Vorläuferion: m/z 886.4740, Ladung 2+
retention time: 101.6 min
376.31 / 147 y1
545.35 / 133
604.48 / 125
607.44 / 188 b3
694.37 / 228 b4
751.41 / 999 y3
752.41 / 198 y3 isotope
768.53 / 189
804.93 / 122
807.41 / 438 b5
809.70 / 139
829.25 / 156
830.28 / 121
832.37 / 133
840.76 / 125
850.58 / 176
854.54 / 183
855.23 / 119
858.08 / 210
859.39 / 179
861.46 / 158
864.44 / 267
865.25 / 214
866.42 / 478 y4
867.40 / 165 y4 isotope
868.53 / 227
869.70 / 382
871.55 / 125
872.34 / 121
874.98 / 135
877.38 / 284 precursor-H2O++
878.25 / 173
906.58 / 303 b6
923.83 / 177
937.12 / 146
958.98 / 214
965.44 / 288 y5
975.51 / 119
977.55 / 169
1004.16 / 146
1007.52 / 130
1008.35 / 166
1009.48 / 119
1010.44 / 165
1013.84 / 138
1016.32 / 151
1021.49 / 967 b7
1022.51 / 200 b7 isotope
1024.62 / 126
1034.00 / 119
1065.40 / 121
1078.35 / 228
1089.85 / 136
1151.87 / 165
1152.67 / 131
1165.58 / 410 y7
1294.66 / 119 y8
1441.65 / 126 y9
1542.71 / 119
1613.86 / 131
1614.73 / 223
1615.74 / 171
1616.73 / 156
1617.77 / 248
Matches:
- (tmt)-TFESLVDFC(nem)K(tmt) | 0.99
Mods: a TMT 6/10/11-plex tag on the N-terminus, N-ethylmaleimide on C9 and a TMT 6/10/11-plex tag on K10
Theoretical neutral mass: 1770.9268 Da
Error: +3.7 ppm
Taxon: Mus musculus

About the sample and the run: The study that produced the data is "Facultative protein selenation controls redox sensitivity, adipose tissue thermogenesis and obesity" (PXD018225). Biological source: Mus musculus. Digested with trypsin. Setup: LTQ Orbitrap Velos, CID. The fragment scans are low resolution (about ±0.5 m/z).